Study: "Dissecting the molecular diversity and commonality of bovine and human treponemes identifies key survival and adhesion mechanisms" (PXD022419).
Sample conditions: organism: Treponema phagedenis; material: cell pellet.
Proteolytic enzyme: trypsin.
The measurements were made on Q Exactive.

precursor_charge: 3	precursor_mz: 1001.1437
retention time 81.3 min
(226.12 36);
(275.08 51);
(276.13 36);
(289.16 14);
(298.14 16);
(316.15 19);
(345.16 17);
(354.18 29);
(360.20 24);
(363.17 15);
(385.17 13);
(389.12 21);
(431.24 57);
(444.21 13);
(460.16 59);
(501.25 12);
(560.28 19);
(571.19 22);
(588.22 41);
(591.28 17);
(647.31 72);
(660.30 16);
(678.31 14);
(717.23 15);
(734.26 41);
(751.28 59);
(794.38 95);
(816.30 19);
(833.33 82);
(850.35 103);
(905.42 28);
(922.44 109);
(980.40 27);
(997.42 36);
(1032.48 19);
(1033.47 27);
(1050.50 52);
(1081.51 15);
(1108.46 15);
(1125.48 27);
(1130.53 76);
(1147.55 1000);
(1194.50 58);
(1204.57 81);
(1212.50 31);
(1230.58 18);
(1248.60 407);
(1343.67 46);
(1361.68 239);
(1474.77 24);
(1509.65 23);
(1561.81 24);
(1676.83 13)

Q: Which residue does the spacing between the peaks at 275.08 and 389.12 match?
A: The distance between the peaks is 114.04, which fits the residue mass of asparagine (N), 114.04.

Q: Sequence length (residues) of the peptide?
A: 26 residues long.

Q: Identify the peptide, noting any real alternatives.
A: NC(cam)NAQYVFQSLDSLLTPQQFSEAANR (firm, 99%)

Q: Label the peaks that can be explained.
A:
mz,ion
289.16,y2
360.20,y3
431.24,y4
560.28,y5
647.31,y6
794.38,y7
922.44,y8
1050.50,y9
1147.55,y10
1248.60,y11
1361.68,y12
1474.77,y13
1561.81,y14
1676.83,y15
275.08,b2
389.12,b3
460.16,b4
588.22,b5
751.28,b6
850.35,b7
997.42,b8
1125.48,b9
1212.50,b10
905.42,y8-NH3
1033.47,y9-NH3
1130.53,y10-NH3
1230.58,y11-H2O
1343.67,y12-H2O
571.19,b5-NH3
734.26,b6-NH3
833.33,b7-NH3
980.40,b8-NH3
1108.46,b9-NH3
1194.50,b10-H2O
1509.65,b13-H2O
226.12,int PQ
276.13,int FQ
298.14,int SLD-H2O
316.15,int SLD
354.18,int PQQ
363.17,int AQY
444.21,int QSLD
501.25,int PQQF

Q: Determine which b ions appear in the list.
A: b2, b3, b4, b5, b6, b7, b8, b9 and b10.